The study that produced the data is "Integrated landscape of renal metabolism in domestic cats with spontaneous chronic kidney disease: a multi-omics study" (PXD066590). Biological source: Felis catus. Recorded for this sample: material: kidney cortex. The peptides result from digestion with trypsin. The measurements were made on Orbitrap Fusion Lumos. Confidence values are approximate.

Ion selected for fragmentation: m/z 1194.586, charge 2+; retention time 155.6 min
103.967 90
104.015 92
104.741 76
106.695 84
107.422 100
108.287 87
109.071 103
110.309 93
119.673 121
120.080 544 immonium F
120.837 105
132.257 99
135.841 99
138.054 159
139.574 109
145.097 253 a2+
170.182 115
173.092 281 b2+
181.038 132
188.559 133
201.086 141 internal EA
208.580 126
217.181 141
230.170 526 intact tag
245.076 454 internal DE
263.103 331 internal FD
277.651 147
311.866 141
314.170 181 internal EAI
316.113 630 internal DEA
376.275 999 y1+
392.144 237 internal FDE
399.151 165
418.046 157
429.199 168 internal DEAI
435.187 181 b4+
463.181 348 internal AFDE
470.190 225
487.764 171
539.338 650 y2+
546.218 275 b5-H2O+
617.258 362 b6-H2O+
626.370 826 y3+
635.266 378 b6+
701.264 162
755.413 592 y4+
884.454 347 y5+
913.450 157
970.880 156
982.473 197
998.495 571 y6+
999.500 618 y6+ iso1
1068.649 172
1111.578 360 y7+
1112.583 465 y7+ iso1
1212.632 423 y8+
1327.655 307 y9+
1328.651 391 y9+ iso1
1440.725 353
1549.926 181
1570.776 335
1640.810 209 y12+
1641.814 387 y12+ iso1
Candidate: TAFDEAIAELDTLNEESYK[+229.1629] (prob. 99%)
PTMs: a TMT 6/10/11-plex tag on K19 | Calculated monoisotopic mass: 2387.1583 Da | Backbone bonds with an ion: 13 of 18 | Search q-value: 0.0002 | Protein: 14-3-3 domain-containing protein (YWHAB, A0ABI7YDN1) | Position in protein: 226-244 | Protein's organism: Felis catus | Observed mass: 2387.157 Da | Order not fixed by the main ion series: T1-A2, F3-D4, E5-A6, A8-L10